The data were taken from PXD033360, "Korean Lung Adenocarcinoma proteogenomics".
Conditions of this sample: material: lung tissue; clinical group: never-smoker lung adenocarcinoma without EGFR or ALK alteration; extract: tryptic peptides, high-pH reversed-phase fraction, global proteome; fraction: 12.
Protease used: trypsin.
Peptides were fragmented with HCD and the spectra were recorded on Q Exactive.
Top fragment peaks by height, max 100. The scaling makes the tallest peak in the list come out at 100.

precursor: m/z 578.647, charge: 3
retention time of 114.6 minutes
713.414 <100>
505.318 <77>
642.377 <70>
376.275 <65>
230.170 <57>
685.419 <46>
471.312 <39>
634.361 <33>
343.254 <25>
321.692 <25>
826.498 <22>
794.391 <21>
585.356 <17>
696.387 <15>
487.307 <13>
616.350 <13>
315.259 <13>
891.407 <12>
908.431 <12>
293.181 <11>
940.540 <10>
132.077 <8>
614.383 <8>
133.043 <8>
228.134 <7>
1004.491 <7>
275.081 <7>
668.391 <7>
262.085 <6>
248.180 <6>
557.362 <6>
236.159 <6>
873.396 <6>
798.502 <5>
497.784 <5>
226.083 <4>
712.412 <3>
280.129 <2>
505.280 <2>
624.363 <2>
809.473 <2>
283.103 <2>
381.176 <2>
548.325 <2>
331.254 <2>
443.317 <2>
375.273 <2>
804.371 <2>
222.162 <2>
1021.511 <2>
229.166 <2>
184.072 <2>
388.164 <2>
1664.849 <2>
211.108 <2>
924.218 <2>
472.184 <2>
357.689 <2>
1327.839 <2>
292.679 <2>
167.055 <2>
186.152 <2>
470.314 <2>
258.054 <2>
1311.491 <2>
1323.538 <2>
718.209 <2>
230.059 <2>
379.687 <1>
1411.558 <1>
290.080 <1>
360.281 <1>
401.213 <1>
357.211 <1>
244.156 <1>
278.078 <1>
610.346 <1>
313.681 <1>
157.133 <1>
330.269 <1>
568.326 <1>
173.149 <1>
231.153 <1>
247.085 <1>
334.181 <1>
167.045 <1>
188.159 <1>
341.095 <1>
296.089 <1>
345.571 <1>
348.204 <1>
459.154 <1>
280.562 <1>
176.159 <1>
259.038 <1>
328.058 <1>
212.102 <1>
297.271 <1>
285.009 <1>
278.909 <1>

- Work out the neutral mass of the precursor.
  1732.919 Da, found by subtracting 1.00728 from the m/z and multiplying the difference by 3.

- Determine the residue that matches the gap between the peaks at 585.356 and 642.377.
  The gap equals 57.021 and corresponds to glycine (G), which has a residue mass of 57.021.

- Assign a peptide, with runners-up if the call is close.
  * [TMT6plex]-IQNGALNC[Carbamidomethyl]EEK[TMT6plex] (prob. 0.99)

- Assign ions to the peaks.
  713.414 -> b(5); 505.318 -> y(2); 642.377 -> b(4); 376.275 -> y(1); 230.170 -> whole tag; 685.419 -> a(5); 471.312 -> b(2); 634.361 -> y(3); 343.254 -> b(1); 826.498 -> b(6); 794.391 -> y(4); 585.356 -> b(3); 696.387 -> b(5)-NH3; 487.307 -> y(2)-H2O; 616.350 -> y(3)-H2O; 315.259 -> a(1); 891.407 -> y(5)-NH3; 908.431 -> y(5); 940.540 -> b(7); 614.383 -> a(4); 133.043 -> imm(C(cam)); 228.134 -> internal LN; 1004.491 -> y(6)-NH3; 275.081 -> internal NC[Carbamidomethyl]; 262.085 -> internal C[Carbamidomethyl]E-CO; 557.362 -> a(3); 798.502 -> a(6); 624.363 -> b(4)-H2O; 809.473 -> b(6)-NH3; 443.317 -> a(2); 1021.511 -> y(6); 388.164 -> internal LNC[Carbamidomethyl]; 290.080 -> internal C[Carbamidomethyl]E; 244.156 -> y(2)-H2O^2; 568.326 -> b(3)-NH3; 247.085 -> internal NC[Carbamidomethyl]-CO

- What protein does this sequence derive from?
  Microtubule-actin cross-linking factor 1, isoforms 1/2/3/4/5 (MACF1, Q9UPN3), residues 436 to 446.

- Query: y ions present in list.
  y1, y2, y3, y4, y5 and y6.

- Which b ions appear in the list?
  b1, b2, b3, b4, b5, b6 and b7.

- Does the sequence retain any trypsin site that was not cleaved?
  Count: 0.